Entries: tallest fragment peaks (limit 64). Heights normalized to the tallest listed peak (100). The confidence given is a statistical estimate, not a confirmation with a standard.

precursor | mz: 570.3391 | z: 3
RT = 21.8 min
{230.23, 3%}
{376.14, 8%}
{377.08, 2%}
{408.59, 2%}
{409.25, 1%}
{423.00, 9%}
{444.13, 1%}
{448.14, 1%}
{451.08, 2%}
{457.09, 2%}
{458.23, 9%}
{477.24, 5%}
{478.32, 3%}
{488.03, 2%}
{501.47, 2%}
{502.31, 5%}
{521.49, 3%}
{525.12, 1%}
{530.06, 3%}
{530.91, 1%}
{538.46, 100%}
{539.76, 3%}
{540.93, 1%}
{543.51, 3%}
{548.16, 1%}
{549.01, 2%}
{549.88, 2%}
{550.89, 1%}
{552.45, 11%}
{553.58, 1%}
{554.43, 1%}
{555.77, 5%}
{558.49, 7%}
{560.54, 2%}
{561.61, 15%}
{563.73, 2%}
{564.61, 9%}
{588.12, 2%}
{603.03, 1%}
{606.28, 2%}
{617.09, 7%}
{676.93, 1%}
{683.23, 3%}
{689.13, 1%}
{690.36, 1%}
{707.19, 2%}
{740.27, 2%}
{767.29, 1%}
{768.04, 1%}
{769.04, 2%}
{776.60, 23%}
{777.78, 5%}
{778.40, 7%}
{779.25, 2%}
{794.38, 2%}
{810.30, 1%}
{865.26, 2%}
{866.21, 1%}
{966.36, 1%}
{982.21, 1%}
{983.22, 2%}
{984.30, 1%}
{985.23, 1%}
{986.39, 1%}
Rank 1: (tmt)-K(tmt)AGEASTETK(tmt)
Assignment confidence: secure, 99%
Formula: C65[13C]12H132N15[15N]3O24
Calculated monoisotopic mass: 1707.9975 Da
Matched intensity: 26%
Bond coverage: 7 of 9
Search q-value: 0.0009
From protein: WW domain-binding protein 4 (Wbp4, Q61048)
Protein positions: 236-245
Organism: Mus musculus
Order not fixed by the main ion series: A2-E4
Assigned peaks: y9++ 561.61 | b7++ 552.45 | b4++ 423.00 | b5++ 458.23 | precursor-H2O+++ 564.61 | y1 376.14 | b8++ 617.09 | y2 477.24 | y3 606.28 | y5 794.38 | y4 707.19 | y1 13C 377.08

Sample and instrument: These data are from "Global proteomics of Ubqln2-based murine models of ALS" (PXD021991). Organisms in this study: Homo sapiens and Mus musculus. Recorded for this sample: material: hippocampus; tmt channels: Ubqln2 knockout and wild type littermates mixed; method: TMT10-plex SPS-MS3, Orbitrap Fusion; fraction: 6. The proteins had been digested by trypsin. Spectra were acquired by CID fragmentation. Fragment masses are of low resolution, good to about 0.5 m/z.